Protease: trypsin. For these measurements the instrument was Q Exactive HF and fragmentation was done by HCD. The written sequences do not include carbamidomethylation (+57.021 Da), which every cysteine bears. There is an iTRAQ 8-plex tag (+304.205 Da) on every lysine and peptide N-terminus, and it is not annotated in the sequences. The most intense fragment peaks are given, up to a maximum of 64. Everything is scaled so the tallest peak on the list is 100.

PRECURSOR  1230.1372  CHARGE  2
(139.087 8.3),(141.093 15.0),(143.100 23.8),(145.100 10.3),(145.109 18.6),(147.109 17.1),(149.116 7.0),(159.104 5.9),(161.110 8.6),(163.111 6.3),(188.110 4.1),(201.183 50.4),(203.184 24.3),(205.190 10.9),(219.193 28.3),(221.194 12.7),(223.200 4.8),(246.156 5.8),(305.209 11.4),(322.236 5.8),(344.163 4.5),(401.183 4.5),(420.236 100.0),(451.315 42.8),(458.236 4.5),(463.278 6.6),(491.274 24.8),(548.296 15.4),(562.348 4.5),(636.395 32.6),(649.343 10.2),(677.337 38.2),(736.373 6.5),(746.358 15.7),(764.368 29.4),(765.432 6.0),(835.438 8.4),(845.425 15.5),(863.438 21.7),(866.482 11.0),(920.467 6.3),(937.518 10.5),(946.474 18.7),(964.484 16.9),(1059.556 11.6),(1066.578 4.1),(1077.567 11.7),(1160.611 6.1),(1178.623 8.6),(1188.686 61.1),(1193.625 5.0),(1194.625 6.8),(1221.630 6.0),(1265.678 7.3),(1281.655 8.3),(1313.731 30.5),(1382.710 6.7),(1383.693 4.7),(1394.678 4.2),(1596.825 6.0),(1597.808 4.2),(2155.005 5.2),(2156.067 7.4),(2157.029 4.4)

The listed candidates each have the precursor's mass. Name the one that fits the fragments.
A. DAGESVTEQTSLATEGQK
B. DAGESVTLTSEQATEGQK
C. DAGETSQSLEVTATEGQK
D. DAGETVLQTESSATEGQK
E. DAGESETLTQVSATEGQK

Choice B, DAGESVTLTSEQATEGQK.

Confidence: confident
Marked peaks: 451.315 (y(1)); 636.395 (y(3)); 765.432 (y(4)); 866.482 (y(5)); 937.518 (y(6)); 1194.625 (y(8)); 1281.655 (y(9)); 1382.710 (y(10)); 1596.825 (y(12)); 420.236 (b(1)); 491.274 (b(2)); 548.296 (b(3)); 677.337 (b(4)); 764.368 (b(5)); 863.438 (b(6)); 964.484 (b(7)); 1077.567 (b(8)); 1178.623 (b(9)); 1394.678 (b(11)); 562.348 (y(2)-NH3); 746.358 (b(5)-H2O); 845.425 (b(6)-H2O); 946.474 (b(7)-H2O); 1059.556 (b(8)-H2O); 1160.611 (b(9)-H2O); 463.278 (a(2)); 649.343 (a(4)); 736.373 (a(5)); 835.438 (a(6)); 1221.630 (prec-NH3^2); 305.209 (whole tag)